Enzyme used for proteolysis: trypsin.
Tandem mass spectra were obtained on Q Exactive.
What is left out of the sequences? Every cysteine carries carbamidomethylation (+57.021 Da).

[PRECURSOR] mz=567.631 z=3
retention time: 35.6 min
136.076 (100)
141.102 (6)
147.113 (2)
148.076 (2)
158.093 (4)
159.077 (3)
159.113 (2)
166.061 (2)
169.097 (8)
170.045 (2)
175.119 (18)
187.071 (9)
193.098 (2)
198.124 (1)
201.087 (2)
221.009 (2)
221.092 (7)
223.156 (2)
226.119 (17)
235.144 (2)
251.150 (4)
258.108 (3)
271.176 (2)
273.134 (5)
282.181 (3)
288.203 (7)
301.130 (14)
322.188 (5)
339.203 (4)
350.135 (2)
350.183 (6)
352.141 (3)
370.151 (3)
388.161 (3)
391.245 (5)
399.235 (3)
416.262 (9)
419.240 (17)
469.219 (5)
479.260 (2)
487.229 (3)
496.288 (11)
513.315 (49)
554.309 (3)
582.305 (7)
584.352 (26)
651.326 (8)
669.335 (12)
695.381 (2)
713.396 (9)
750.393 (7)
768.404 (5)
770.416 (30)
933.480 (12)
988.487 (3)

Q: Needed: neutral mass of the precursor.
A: A neutral mass of 1699.871 Da follows from (m/z − 1.00728) × 3.

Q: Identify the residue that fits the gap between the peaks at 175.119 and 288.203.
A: The gap equals 113.084 and corresponds to leucine or isoleucine (L/I), which has a residue mass of 113.084.

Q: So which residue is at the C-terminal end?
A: Arginine, written R.

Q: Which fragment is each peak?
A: 136.076 [imm. Y], 141.102 [a2], 158.093 [y1-NH3], 159.077 [internal-GE-CO], 169.097 [b2], 175.119 [y1], 187.071 [internal-GE], 193.098 [internal-YG-CO], 198.124 [internal-PQ-CO], 201.087 [internal-EA], 221.092 [internal-YG], 223.156 [internal-IH-CO], 226.119 [internal-PQ], 251.150 [internal-IH], 258.108 [internal-GEA], 271.176 [y2-NH3], 273.134 [internal-HY-CO], 282.181 [b3], 288.203 [y2], 301.130 [internal-HY], 322.188 [internal-AIH], 339.203 [internal-PQI], 350.135 [internal-YGE], 370.151 [internal-HYS-H2O], 388.161 [internal-HYS], 391.245 [a4], 399.235 [y3-NH3], 416.262 [y3], 419.240 [b4], 487.229 [internal-HYSV], 496.288 [y4-NH3], 513.315 [y4], 554.309 [a5], 582.305 [b5], 584.352 [y5], 651.326 [b6-H2O], 669.335 [b6], 695.381 [y6-H2O], 713.396 [y6], 750.393 [b7-H2O], 768.404 [b7], 770.416 [y7], 933.480 [y8], 988.487 [b9]

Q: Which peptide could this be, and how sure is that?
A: PAIHYSVYGEAPQIR
P(correct): 0.99

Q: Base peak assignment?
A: That's imm. Y at m/z 136.076, in other words the immonium ion of tyrosine.

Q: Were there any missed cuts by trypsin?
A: Count: 0.